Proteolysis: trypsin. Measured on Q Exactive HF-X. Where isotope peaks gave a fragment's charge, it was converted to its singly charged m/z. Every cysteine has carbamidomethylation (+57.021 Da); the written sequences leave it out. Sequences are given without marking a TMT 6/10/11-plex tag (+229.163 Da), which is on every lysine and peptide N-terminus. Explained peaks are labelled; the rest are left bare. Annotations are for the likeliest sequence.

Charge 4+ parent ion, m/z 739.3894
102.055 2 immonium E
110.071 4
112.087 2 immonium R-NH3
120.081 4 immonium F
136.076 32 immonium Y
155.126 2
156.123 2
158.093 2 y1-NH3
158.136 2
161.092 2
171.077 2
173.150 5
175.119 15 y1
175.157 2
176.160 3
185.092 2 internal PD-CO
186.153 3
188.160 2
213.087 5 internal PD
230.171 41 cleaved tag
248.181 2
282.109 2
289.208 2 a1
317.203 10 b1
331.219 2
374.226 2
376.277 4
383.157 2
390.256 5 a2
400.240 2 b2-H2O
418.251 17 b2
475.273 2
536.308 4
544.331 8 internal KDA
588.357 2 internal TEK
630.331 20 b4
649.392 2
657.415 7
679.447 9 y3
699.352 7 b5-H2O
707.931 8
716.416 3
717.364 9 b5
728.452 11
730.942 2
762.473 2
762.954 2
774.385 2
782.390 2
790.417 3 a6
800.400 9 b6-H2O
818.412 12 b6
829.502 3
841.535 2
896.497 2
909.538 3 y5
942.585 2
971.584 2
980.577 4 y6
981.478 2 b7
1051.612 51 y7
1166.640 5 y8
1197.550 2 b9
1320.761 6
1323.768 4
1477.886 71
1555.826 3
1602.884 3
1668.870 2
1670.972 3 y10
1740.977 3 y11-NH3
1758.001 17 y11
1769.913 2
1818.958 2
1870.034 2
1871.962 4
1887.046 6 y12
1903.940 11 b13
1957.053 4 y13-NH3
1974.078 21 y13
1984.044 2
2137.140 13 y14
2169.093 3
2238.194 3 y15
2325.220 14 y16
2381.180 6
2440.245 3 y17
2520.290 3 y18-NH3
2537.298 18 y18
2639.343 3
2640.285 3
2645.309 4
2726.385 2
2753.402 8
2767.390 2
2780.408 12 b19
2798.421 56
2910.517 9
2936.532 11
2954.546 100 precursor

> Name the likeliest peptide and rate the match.
STPDSTYSESFKDAATEKFR [99%]